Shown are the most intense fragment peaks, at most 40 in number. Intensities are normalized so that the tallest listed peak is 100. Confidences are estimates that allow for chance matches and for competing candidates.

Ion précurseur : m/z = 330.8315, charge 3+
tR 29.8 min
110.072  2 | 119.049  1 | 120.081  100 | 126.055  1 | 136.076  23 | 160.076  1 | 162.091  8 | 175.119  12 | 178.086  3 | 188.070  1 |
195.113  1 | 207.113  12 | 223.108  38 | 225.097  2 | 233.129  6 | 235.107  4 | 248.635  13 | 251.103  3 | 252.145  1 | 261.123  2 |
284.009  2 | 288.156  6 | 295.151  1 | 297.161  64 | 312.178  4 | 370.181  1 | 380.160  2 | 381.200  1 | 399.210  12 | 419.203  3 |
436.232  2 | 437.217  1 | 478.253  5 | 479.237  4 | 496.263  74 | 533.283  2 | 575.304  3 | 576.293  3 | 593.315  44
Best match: FSYPPSHR (very strong, 99%)
Mass error: +0.8 ppm | Backbone bonds with an ion: 6 of 7 | Taxon: Homo sapiens | Measured neutral mass: 989.473 Da | Residues the ladder does not order: F1-S2
Peak annotations: immonium F = 120.081 | y4 = 496.263 | y5 2+ = 297.161 | y5 = 593.315 | SY-CO internal = 223.108 | immonium Y = 136.076 | y4 2+ = 248.635 | a2 = 207.113 | y3 = 399.210 | y1 = 175.119 | y5-H2O 2+ = 288.156 | YP-CO internal = 233.129 | y4-H2O = 478.253 | y2 = 312.178 | b2 = 235.107 | y4-NH3 = 479.237 | SY internal = 251.103 | y5-H2O = 575.304 | y5-NH3 = 576.293 | PPSH internal = 419.203 | b3-H2O = 380.160 | YP internal = 261.123 | immonium H = 110.072 | SH internal = 225.097 | y3-H2O = 381.200 | a3 = 370.181 | y2-NH3 = 295.151 | PP internal = 195.113

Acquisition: The sample was sourced from Homo sapiens. The digesting enzyme was trypsin. Fragmentation was carried out by HCD.